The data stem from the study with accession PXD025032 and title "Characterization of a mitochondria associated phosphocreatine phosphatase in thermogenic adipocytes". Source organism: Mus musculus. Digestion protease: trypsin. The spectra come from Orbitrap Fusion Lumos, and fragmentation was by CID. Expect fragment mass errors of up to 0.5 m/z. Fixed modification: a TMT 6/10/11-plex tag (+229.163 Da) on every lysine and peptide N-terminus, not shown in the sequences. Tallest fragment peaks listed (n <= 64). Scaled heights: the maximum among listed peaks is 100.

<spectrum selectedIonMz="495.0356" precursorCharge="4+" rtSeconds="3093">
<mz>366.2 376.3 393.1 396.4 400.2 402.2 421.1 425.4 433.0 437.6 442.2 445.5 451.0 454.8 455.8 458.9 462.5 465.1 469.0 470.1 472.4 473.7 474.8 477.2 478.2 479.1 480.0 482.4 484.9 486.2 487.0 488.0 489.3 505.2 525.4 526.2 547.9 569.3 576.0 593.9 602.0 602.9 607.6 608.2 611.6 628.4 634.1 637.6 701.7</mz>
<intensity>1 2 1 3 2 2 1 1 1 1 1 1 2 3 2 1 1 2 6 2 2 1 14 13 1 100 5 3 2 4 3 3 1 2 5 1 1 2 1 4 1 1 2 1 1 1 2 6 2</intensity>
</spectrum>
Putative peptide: M(ox)QAQSHLHGIKPR [98%]
Mass error: -0.5 ppm; Protein match: Mitochondrial brown fat uncoupling protein 1 (Ucp1, P12242); Species: Mus musculus; Neutral mass: 1976.113 Da; Stretches of unproven order: M1-A3, H8-R13
Peak labels: y6 2+ (469.0) | a2 (477.2) | y7 2+ (525.4) | y8 2+ (593.9) | y9 2+ (637.6) | y10 2+ (701.7)